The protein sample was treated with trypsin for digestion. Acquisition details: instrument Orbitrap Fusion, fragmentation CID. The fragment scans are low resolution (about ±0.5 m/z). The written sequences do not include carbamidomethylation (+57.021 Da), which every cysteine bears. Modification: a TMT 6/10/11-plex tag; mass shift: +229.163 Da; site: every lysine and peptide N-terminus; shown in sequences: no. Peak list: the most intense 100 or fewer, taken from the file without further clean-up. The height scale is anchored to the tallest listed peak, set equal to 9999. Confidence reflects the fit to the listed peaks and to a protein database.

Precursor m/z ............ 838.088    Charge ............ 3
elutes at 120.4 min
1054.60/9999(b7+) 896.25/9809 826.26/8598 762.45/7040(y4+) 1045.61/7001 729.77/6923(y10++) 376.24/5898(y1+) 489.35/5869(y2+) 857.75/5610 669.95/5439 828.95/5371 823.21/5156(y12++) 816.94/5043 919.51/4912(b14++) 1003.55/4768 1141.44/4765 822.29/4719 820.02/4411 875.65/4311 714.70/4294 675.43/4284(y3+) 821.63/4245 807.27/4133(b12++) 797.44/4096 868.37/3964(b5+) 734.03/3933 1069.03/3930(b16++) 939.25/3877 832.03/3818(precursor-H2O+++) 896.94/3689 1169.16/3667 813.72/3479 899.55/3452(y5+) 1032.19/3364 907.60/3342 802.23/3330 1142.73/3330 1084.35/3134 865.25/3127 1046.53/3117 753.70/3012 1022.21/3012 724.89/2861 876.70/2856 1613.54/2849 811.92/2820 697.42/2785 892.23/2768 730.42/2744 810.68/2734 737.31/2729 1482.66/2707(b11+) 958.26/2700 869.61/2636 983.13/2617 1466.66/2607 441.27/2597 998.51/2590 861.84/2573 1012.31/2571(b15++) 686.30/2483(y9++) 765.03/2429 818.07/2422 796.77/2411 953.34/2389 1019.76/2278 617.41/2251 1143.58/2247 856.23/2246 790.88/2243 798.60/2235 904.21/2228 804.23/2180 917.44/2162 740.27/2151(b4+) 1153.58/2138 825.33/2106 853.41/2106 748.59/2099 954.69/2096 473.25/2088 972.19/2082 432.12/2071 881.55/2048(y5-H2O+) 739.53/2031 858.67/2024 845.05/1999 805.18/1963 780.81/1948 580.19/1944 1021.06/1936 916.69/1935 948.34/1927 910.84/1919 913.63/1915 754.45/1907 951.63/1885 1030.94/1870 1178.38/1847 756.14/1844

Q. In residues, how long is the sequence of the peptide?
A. The peptide is 17 residues long.

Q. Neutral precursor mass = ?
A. 2511.242 Da, obtained as 3 × (m/z − 1.00728).

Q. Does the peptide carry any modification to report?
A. No, none to report.

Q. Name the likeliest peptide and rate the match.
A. TFYVQADSPEDMHSWIK
Match confidence: 99%
Runners-up: none

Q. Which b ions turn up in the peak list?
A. b4, b5, b7, b11, b12, b14, b15 and b16.

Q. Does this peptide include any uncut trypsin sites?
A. No missed sites.

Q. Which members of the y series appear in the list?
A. y1, y2, y3, y4, y5, y9, y10 and y12.